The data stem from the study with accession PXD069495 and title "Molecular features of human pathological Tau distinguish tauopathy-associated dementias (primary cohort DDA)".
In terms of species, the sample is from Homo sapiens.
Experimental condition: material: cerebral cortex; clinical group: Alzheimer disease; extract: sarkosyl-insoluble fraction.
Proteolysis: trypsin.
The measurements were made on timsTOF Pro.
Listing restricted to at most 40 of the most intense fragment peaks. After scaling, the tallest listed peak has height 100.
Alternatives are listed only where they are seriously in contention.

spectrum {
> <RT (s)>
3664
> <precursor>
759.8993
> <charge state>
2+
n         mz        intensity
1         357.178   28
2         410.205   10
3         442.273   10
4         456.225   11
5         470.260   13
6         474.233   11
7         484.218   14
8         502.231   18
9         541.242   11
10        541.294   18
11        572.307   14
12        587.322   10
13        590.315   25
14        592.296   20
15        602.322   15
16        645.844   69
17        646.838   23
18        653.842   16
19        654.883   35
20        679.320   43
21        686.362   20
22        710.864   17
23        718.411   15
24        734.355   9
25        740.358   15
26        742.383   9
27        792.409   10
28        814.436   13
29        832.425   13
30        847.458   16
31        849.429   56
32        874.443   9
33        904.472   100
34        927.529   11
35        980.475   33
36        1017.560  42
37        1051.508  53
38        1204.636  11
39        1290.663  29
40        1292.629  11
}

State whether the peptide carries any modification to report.
No, there is none to report.

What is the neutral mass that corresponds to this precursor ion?
1517.784 Da. Working: subtract the proton mass 1.00728 from the m/z, then multiply by 2.

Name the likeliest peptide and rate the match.
  VESWIGEKENSLK	99%

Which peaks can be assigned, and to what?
{"904.472": "y8", "645.844": "y11^2+", "1017.560": "y9", "1290.663": "y11", "590.315": "y5", "502.231": "b4", "847.458": "y7", "602.322": "y10^2+", "718.411": "y6", "484.218": "b4-H2O", "572.307": "y5-H2O", "474.233": "a4"}

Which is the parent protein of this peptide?
Spectrin alpha chain, non-erythrocytic 1 (SPTAN1, Q13813), residues 1988 to 2000.

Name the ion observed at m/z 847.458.
The signal at m/z 847.458 corresponds to y7, namely the last 7 residues (EKENSLK), charge 1+.

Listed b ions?
b4.

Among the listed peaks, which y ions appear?
y5, y6, y7, y8, y9, y10 and y11.